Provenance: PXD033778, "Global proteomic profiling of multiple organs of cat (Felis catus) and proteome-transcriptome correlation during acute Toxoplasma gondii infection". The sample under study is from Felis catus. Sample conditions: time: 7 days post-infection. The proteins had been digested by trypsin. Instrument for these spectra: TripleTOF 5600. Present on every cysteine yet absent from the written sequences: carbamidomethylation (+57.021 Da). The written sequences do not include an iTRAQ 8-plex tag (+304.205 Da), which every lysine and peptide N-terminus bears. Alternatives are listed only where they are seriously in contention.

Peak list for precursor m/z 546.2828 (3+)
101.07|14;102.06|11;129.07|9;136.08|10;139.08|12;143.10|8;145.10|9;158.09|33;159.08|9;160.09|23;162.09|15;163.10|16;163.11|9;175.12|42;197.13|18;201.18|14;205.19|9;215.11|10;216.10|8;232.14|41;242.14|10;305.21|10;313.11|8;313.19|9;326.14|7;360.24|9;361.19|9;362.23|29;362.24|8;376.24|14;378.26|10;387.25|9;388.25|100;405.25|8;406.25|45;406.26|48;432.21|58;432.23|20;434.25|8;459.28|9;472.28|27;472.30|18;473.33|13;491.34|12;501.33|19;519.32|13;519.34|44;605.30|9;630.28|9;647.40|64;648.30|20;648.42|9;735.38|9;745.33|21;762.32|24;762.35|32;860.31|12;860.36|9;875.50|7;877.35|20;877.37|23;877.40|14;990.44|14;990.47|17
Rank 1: TIQIDNTDAEGR
Assignment confidence: 0.99
Alternatives: nothing close
Molecular formula: C60[13C]7H113N20[15N]O26
Mass error: -6.4 ppm
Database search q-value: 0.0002
Protein's organism: Felis catus
Precursor neutral mass: 1635.827 Da
Order not fixed by the main ion series: T7-D8
Peak identities:
* 175.12 = y1
* 215.11 = y2-NH3
* 232.14 = y2
* 305.21 = cleaved tag
* 361.19 = y3
* 406.26 = b1
* 432.21 = y4
* 491.34 = a2
* 501.33 = b2-H2O
* 519.34 = b2
* 630.28 = y6-H2O
* 647.40 = b3
* 648.30 = y6
* 762.35 = y7
* 875.50 = b5
* 877.37 = y8
* 990.44 = y9